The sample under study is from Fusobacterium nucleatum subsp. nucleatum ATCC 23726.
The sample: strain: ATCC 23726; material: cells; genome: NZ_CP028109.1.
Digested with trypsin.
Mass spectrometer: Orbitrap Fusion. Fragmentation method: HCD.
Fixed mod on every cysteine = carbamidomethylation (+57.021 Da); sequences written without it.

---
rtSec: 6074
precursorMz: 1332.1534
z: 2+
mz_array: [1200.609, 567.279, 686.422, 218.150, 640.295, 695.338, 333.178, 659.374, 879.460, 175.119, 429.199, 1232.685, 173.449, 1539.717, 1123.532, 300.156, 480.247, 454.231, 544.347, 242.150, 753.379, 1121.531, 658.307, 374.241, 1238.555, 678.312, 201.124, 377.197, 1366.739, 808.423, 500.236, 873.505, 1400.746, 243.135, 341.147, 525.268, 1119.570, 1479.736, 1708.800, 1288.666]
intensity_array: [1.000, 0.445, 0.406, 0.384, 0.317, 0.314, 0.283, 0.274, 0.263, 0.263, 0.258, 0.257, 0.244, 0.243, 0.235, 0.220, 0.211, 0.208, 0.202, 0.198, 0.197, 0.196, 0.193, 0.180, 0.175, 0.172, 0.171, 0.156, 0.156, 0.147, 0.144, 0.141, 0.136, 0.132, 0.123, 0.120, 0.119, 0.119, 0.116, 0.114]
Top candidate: ADIEAGTLALNDKIDEDAIQSFDAK
How sure: very strong, 99%
Mods: none
Calculated monoisotopic mass: 2662.2974 Da
Explained intensity: 51%
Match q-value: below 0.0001
Protein: peptidylprolyl isomerase (HMPREF0397_0661, D5RBS6)
Protein positions: 460-484
Taxon: Fusobacterium nucleatum
Neutral mass: 2662.292 Da
Residues the ladder does not order: A1-I3, G6-T7, L8-L10, N11-D12, K13-I14, E16-D17, A24-K25
Annotated peaks: [(201.124, "y2-NH3+"), (218.150, "y2+"), (242.150, "int(IQ)"), (243.135, "int(IE)"), (300.156, "b3+"), (333.178, "y3+"), (429.199, "b4+"), (480.247, "y4+"), (500.236, "b5+"), (567.279, "y5+"), (640.295, "b7-H2O+"), (658.307, "b7+"), (678.312, "y6-NH3+"), (695.338, "y6+"), (753.379, "b8-H2O+"), (808.423, "y7+"), (879.460, "y8+"), (1123.532, "y10+"), (1238.555, "y11+"), (1479.736, "y13+"), (1708.800, "y15+")]